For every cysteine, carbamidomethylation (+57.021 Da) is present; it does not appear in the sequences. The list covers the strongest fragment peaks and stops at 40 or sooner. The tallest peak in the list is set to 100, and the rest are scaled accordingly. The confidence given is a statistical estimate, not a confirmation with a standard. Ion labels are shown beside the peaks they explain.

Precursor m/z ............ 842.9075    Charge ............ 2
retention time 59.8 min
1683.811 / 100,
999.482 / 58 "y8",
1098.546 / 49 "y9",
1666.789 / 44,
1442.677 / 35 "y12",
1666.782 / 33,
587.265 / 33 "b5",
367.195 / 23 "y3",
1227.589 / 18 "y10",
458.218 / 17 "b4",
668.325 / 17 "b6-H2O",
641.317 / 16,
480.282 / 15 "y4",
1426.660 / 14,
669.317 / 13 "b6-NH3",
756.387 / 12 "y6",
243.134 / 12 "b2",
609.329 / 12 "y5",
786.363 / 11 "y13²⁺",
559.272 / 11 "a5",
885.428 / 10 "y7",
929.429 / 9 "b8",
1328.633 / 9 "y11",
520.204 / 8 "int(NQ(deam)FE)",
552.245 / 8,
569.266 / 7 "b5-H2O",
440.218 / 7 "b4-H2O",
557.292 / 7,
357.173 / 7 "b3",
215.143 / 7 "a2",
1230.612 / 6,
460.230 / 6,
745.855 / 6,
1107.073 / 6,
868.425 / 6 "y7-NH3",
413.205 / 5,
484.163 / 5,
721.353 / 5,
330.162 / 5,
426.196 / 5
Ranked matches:
#1 LENTEVNQ(deam)FELGYK, 90%
#2 LENTEVN(deam)QFELGYK, 5%
Mods: deamidation on Q8; Formula: C75H113N17O27; Precursor error: +0.8 ppm; Explained intensity: 60%; Bonds covered: 11 of 13; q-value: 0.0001

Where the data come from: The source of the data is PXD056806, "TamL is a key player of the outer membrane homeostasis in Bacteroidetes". The specimen is from Flavobacterium johnsoniae. The sample: medium: CYE medium. Proteolytic enzyme: trypsin. Spectra from timsTOF Pro.